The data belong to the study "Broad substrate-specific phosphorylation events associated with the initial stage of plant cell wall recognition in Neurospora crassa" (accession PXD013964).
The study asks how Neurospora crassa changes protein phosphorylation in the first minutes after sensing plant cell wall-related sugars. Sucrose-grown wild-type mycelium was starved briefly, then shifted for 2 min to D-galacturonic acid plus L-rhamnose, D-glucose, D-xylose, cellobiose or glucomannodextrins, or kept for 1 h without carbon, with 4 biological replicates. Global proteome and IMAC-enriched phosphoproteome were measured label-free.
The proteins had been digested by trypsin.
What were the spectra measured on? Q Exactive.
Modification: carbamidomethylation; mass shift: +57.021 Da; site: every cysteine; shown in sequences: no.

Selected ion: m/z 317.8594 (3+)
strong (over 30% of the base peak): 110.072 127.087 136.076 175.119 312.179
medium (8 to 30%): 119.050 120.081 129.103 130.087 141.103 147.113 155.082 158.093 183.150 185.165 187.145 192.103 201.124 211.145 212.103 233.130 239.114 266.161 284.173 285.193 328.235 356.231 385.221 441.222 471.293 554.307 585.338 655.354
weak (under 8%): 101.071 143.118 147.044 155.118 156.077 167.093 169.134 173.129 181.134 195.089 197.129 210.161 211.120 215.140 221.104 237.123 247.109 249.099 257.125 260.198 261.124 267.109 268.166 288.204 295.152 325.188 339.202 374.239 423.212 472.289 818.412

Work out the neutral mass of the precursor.
The calculation (m/z − 1.00728) × 3 returns 950.556 Da.

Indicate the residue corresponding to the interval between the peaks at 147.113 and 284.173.
It works out to 137.060, which fits histidine (H) (residue mass 137.059).

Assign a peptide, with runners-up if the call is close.
GPLVTVTHK (0.99)

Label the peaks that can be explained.
imm H	110.072
a2	127.087
y1-H2O	129.103
y1-NH3	130.087
y1	147.113
b2	155.082
y2-H2O	266.161
b3	268.166
y2	284.173
y3	385.221
y5	585.338

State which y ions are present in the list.
y1, y2, y3 and y5.

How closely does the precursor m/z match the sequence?
Error in ppm: +1.5 (calculated m/z 317.8589).